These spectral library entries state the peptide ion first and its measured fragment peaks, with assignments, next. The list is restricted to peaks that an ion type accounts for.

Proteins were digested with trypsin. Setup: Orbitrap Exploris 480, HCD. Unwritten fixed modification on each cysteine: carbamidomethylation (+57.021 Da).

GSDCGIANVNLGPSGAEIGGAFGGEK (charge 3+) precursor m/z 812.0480
102.055   6 imm. E; 120.080   10 imm. F; 127.086   4 internal GP-CO; 129.102   11 y1-H2O
133.043   7 imm. C(cam); 143.118   5 internal GI-CO; 147.113   8 y1; 155.082   4 internal GP
157.097   5 internal PS-CO; 171.113   5 internal GI; 185.092   6 internal PS; 186.087   7 internal AN
186.124   4 internal NV-CO; 200.139   7 internal NL-CO; 214.117   9 internal NV; 224.104   6 internal GPS-H2O
228.134   9 internal NL; 242.078   4 b3-H2O; 242.113   6 internal GPS; 285.156   11 internal ANV
313.149   5 internal PSGA; 328.159   7 internal NVN; 331.141   6 internal CGI; 333.175   4 y3
390.197   14 y4; 399.199   4 internal ANVN; 442.192   8 internal PSGAE; 477.139   5 b5
537.267   15 y5; 555.276   5 internal PSGAEI; 572.212   12 b6-H2O; 590.221   22 b6
608.305   6 y6; 638.811   19 y14²⁺; 643.248   5 b7-H2O; 661.261   8 b7
665.323   22 y7; 667.324   15 y15²⁺; 722.345   100 y8; 775.302   4 b8
835.430   39 y9; 857.345   9 b9-NH3; 874.374   10 b9; 946.459   5 y10-H2O
964.472   30 y10; 988.418   10 b10; 1035.515   16 y11; 1084.475   7 b11-NH3
1092.525   23 y12; 1101.499   8 b11; 1141.501   6 b12-NH3; 1158.524   8 b12
1179.555   12 y13; 1258.599   7 y14-H2O; 1276.611   27 y14; 1333.635   28 y15
1446.721   3 y16
Conf.: 99%

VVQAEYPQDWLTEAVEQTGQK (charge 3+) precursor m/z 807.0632
101.071   20 imm. Q; 102.055   10 imm. E; 129.102   12 y1-H2O; 130.086   7 y1-NH3
136.076   16 imm. Y; 143.118   6 internal AV-CO; 147.113   17 y1; 159.091   72 imm. W
171.113   7 internal AV; 171.149   27 a2; 199.144   20 b2; 200.103   7 internal QA
201.087   8 internal AE; 203.104   5 internal TE-CO; 226.118   11 internal PQ; 228.134   8 internal VQ
231.097   15 internal TE; 258.144   6 y2-NH3; 327.203   27 b3; 329.146   11 internal QAE
332.194   17 y3; 341.144   22 internal PQD; 398.241   13 b4; 433.241   20 y4
504.206   10 internal YPQD; 544.270   8 y5-NH3; 561.301   20 y5; 640.308   11 internal PQDWL
672.329   11 b6-H2O; 690.344   100 b6; 789.411   53 y7; 843.429   5 y8-NH3
856.418   7 y15-H2O²⁺; 860.445   62 y8; 865.423   13 y15²⁺; 938.455   5 y16-NH3²⁺
946.942   34 y16²⁺; 989.488   37 y9; 1030.486   22 b9; 1072.542   5 y10-H2O
1090.537   77 y10; 1203.619   17 y11; 1216.556   13 b10; 1504.750   5 y13
Conf.: 99%